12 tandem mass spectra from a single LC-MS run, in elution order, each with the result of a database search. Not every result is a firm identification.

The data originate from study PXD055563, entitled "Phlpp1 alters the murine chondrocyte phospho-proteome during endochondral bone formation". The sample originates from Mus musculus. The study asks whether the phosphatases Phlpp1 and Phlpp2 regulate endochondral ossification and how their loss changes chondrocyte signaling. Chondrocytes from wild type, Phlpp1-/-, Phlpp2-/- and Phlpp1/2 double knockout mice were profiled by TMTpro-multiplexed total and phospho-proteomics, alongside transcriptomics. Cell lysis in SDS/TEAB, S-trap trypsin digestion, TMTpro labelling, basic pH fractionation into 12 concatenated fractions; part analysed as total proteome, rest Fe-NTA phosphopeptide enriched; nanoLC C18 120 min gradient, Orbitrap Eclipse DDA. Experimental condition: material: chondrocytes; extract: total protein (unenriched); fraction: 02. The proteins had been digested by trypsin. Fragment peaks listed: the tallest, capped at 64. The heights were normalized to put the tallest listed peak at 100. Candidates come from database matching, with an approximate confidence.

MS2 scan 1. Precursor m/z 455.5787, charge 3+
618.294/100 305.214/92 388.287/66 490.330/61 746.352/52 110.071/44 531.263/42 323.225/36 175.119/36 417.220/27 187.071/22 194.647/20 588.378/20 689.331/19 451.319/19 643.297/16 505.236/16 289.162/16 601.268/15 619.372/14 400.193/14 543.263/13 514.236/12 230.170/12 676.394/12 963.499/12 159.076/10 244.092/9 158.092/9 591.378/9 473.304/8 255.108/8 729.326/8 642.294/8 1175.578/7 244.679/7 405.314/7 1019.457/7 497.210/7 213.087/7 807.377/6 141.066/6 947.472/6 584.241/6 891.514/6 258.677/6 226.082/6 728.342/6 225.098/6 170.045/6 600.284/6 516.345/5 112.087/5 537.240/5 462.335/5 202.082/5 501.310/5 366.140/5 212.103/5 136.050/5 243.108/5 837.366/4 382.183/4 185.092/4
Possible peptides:
#1 K(+304.21)GEGASNQNR - 75%
#2 (+304.21)-KGEGASNQNR - 25%
Assignments (first sequence): imm. R-NH3 (112.09), AS-H2O internal (141.07), y1-NH3 (158.09), AS internal (159.08), y1 (175.12), GE internal (187.07), SN internal (202.08), GEG-H2O internal (226.08), NQ internal (243.11), GEG internal (244.09), y2 (289.16), whole tag (305.21), y3-NH3 (400.19), a1 (405.31), y3 (417.22), a2 (462.34), b2-NH3 (473.30), b2 (490.33), y4-NH3 (514.24), y4 (531.26), a3 (591.38), y5-H2O (600.28), y5-NH3 (601.27), y5 (618.29), b3 (619.37), b4 (676.39), y6 (689.33), y7-H2O (728.34), y7-NH3 (729.33), y7 (746.35)

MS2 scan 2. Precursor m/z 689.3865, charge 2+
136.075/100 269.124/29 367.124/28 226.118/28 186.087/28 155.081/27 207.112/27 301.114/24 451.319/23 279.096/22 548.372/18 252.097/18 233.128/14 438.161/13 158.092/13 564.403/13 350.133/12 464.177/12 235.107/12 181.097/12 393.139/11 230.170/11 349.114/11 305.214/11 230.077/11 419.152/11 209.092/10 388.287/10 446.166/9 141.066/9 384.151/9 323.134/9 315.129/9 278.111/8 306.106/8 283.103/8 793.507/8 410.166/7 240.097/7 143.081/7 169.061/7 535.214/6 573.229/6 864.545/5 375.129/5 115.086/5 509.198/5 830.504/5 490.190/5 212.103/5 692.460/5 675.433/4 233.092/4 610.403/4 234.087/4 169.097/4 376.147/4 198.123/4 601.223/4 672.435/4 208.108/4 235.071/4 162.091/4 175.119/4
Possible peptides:
#1 NAEQAATQLK(+304.21) - 90%
Mods: a TMTpro tag on K10; Precursor error: +0.0 ppm; Order taken from the database: N1-A2, Q4-A5
Assignments: a2 (158.09), b2-NH3 (169.06), b2 (186.09), whole tag (305.21), b3 (315.13), y1 (451.32), y2 (564.40), y3-NH3 (675.43), y3 (692.46), y4 (793.51), y5 (864.55)

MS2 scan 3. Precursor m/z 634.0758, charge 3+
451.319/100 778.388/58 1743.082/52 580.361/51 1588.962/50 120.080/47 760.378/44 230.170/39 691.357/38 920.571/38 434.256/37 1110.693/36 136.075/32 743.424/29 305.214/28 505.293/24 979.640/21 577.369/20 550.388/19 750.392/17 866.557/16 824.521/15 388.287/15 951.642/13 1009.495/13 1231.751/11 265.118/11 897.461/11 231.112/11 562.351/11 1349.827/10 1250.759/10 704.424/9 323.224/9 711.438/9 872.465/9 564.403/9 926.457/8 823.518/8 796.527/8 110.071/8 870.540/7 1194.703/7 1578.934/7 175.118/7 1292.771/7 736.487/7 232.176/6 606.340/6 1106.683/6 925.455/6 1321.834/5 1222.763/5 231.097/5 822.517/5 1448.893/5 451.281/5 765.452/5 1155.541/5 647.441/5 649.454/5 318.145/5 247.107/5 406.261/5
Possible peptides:
#1 (+304.21)-EK(+304.21)LPSSVVK(+304.21) at M+1 - 99%
Mods: a TMTpro tag on the N-terminus, a TMTpro tag on K2 and a TMTpro tag on K9; Order taken from the database: none
Assignments: whole tag (305.21), a1 (406.26), b1 (434.26), y1 (451.32), y2 (550.39), y3 (649.45), y4 (736.49), y5 (823.52), y5 iso1 (824.52), b2 (866.56), y6 (920.57), a3 (951.64), b3 (979.64), a6 (1222.76), b6 (1250.76), a7 (1321.83), b7 (1349.83), b8 (1448.89)

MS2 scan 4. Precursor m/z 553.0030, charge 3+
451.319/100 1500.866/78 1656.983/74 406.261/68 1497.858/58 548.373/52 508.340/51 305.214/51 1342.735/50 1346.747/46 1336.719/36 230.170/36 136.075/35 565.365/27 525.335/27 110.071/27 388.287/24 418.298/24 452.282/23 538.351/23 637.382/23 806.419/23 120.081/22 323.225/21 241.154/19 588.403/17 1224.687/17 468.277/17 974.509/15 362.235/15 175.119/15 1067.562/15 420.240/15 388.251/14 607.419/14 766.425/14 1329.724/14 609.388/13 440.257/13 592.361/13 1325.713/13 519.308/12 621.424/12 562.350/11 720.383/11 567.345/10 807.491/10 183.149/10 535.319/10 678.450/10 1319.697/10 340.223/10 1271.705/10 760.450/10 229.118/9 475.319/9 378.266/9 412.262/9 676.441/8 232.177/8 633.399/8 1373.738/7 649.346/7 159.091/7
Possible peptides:
#1 (+304.21)-FLIEQN(+0.98)RK(+304.21) - 80%
#2 something unlisted - 20%
Assignments: imm. F (120.08), whole tag (305.21), y1 (451.32), b1 (452.28), b2 (565.37), y2 (607.42), b3 (678.45), b4 (807.49), p (1656.98)

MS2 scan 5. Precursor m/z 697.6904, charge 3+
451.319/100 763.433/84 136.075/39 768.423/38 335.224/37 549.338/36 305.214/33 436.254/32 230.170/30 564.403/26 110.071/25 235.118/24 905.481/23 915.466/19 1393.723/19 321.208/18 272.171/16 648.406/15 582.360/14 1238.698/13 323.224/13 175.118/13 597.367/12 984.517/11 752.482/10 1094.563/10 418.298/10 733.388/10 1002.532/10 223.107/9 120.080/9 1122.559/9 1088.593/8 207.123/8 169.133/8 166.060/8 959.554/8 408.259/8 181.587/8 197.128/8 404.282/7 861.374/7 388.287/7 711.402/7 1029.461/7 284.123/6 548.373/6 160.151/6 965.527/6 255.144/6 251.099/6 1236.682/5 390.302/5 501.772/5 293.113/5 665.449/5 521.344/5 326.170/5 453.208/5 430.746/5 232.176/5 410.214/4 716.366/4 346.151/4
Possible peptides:
#1 VGAQNFEDVSYESTLK(+304.21) - 90%
Mods: a TMTpro tag on K16; Precursor error: +0.1 ppm; Order taken from the database: V1-D8, V9-E12
Assignments: imm. F (120.08), imm. Y (136.08), whole tag (305.21), y1 (451.32), b5-NH3 (453.21), y2 (564.40), y3 (665.45), y4 (752.48), b8 (861.37), b10-H2O (1029.46)

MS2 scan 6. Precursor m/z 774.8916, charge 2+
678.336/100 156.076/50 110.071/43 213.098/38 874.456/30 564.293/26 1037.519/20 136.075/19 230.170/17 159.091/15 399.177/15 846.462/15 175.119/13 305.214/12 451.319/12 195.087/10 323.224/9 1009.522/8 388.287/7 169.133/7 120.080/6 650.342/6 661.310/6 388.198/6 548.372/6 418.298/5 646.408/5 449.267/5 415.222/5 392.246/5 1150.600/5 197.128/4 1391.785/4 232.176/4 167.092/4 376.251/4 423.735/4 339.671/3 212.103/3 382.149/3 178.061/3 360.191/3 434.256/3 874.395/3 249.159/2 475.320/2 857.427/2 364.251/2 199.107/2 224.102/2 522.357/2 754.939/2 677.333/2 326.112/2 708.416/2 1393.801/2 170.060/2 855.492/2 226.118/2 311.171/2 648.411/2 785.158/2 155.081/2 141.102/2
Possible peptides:
#1 (+304.21)-SGDNPVYIWGH - 99%
Mods: a TMTpro tag on the N-terminus; Precursor error: -0.4 ppm; Order taken from the database: P5-V6
Assignments: imm. H (110.07), imm. Y (136.08), y1 (156.08), imm. W (159.09), PV-CO internal (169.13), y2-H2O (195.09), PV internal (197.13), NP internal (212.10), y2 (213.10), whole tag (305.21), NPV internal (311.17), PVY internal (360.19), a1 (364.25), b1 (392.25), y3 (399.18), b2 (449.27), b3 (564.29), a4 (650.34), b4-NH3 (661.31), b4 (678.34), a6 (846.46), b6-NH3 (857.43), b6 (874.46), a7 (1009.52), b7 (1037.52), b8 (1150.60)

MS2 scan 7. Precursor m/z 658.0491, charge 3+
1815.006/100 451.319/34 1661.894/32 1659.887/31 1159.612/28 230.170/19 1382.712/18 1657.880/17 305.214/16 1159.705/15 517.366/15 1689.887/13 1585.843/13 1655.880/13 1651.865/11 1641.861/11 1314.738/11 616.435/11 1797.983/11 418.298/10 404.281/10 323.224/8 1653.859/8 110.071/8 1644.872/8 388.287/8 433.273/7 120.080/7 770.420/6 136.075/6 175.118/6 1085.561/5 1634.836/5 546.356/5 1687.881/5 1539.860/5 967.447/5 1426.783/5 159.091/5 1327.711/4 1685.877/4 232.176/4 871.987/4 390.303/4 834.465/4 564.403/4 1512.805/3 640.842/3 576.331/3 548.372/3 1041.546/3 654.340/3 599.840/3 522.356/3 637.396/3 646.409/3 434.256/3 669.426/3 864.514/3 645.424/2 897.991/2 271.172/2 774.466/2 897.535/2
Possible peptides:
#1 (+304.21)-QLVEQVEQIQK(+304.21), carrying a sodium ion in place of a proton (+21.982 Da) at an undetermined site - 40%
#2 something unlisted - 60%
Assignments: whole tag (305.21), b1 (433.27), y1 (451.32), b2 (546.36), y7 2+ (599.84), b3 (645.42), b4 (774.47), y8 (1327.71), y9 (1426.78), y10 (1539.86)

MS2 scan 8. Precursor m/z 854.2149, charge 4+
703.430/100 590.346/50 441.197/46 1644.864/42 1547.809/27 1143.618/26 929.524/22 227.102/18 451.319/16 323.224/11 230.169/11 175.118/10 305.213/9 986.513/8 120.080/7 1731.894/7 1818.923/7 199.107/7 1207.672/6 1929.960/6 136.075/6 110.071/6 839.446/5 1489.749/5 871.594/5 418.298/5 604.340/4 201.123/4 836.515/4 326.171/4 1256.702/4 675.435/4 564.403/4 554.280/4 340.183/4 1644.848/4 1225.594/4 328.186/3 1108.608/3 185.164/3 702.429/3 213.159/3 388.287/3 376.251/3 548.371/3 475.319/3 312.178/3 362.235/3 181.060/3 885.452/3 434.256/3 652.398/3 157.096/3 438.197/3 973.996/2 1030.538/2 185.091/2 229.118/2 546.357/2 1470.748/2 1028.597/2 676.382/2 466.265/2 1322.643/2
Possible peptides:
#1 (+304.21)-GLDIPEVDLVIQSSPPQDVESYIHRSGR at M+3 - 85%
#2 something unlisted - 15%
Mods: a TMTpro tag on the N-terminus; Order taken from the database: P5-E6, V10-G27
Assignments: imm. H (110.07), imm. Y (136.08), y1 (175.12), whole tag (305.21), DIP internal (326.17), VDL internal (328.19), b1 (362.24), PPQD internal (438.20), PEVD internal (441.20), b2 (475.32), PEVDL internal (554.28), b3 (590.35), a4 (675.44), b4 (703.43), b6 (929.52), b7 (1028.60), b8 (1143.62), b9 (1256.70)

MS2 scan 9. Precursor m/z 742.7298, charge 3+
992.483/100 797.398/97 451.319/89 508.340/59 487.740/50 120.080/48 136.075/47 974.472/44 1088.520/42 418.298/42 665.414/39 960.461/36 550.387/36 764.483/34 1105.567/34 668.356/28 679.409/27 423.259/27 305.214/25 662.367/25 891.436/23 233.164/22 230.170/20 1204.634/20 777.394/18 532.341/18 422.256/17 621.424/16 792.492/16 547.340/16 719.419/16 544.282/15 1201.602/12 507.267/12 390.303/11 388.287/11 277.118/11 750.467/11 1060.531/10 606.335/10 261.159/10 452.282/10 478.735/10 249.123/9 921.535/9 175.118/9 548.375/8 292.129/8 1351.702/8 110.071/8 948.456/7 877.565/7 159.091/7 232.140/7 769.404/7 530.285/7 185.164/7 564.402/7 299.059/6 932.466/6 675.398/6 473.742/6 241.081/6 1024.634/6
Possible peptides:
#1 (+304.21)-LNFIEENDEVLVAGFGR - 95%
Mods: a TMTpro tag on the N-terminus; Precursor error: +1.0 ppm; Order taken from the database: E6-V10, A13-F15
Assignments: imm. F (120.08), y1 (175.12), y2 (232.14), whole tag (305.21), a1 (390.30), b1 (418.30), y5 (507.27), b2 (532.34), y6 (606.34), b3 (679.41), y7 (719.42), b4 (792.49), b5 (921.54)

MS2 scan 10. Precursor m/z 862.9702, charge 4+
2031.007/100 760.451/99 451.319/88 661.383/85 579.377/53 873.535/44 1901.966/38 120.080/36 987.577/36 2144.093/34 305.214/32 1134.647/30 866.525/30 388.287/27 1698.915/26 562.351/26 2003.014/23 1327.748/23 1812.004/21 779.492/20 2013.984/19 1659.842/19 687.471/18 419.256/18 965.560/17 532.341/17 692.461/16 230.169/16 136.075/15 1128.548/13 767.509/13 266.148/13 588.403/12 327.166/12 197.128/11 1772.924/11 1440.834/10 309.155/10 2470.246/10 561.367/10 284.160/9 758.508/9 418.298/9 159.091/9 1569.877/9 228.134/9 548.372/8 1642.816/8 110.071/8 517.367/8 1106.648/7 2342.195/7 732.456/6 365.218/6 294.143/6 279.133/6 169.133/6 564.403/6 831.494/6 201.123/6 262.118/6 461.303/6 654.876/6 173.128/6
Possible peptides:
#1 (+304.21)-NLEVLNFFNNQIEELPTQISSLQK(+304.21) with a sodium ion in place of a proton (+21.982 Da); the site is not settled - 90%
Assignments: imm. F (120.08), IS-CO internal (173.13), IS internal (201.12), LN internal (228.13), NF internal (262.12), whole tag (305.21), PTQ-H2O internal (309.16), PTQ internal (327.17), b1 (419.26), y1 (451.32), b2 (532.34), y2-H2O (561.37), y2-NH3 (562.35), y2 (579.38), b3 (661.38), y3 (692.46), a4 (732.46), b4 (760.45), y4 (779.49), y5 (866.53), b5 (873.54), b6 (987.58), a7 (1106.65), b7 (1134.65), y12 (1698.92), y13 (1812.00), b13 (1901.97), a14 (2003.01), b14-NH3 (2013.98), b14 (2031.01), b15 (2144.09), b17 (2342.20), b18 (2470.25)

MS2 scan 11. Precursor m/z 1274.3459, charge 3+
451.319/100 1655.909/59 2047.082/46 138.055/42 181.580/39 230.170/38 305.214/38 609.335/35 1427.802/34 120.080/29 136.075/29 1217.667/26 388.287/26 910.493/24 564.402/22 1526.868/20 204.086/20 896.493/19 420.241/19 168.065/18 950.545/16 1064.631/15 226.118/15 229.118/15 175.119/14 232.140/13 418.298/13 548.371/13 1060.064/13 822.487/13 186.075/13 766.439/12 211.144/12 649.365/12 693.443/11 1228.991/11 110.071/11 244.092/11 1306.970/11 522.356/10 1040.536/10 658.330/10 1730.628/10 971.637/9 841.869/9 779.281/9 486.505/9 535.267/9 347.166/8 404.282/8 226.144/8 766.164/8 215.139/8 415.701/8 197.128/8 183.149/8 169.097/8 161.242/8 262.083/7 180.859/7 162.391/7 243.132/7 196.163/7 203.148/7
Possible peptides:
#1 (+304.21)-DDSYK(+304.21)PIVEYIDAQFEAYLQEELK(+304.21) at M+2 - 99%
Mods: a TMTpro tag on the N-terminus, a TMTpro tag on K5 and a TMTpro tag on K24; Order taken from the database: S3-K5, P6-I7, Y10-D12, A13-E16, A17-L19
Assignments: imm. F (120.08), imm. Y (136.08), PI-CO internal (183.15), PI internal (211.14), EL-CO internal (215.14), VE internal (229.12), EL internal (243.13), whole tag (305.21), b1 (420.24), y1 (451.32), b2 (535.27), y2 (564.40), b5 2+ (609.34), y8 2+ (649.37), y3 (693.44), y4 (822.49), y5 (950.55), b5 (1217.67), b7 (1427.80), b8 (1526.87), b9 (1655.91), b12 (2047.08)

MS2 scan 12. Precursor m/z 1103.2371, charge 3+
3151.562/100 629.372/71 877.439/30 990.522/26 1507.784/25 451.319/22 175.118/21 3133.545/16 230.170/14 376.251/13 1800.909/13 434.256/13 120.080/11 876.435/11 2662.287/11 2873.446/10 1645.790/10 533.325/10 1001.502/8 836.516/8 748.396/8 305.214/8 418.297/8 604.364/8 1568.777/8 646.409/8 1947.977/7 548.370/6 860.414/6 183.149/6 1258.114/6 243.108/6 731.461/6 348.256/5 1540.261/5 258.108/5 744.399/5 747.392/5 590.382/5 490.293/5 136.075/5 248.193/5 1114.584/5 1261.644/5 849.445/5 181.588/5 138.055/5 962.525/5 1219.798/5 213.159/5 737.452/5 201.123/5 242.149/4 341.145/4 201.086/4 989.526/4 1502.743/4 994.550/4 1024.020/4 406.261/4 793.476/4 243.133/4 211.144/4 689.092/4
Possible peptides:
#1 (+304.21)-EVIFNSLLC(+57.02)PSVDFVFLGAEDGGQVLR, carrying a sodium ion in place of a proton (+21.982 Da) at an undetermined site - 90%
Assignments: imm. F (120.08), y1 (175.12), LGA internal (242.15), GGQ internal (243.11), GAE internal (258.11), whole tag (305.21), a1 (406.26), b1 (434.26), b2 (533.33), y6 (629.37), b3 (646.41), y7 (744.40), b4 (793.48), b6 (994.55), y10 (1001.50), y11 (1114.58), y23 2+ (1258.11), y12 (1261.64), y14 (1507.78), b13 (1800.91), b14 (1947.98), y24 (2662.29)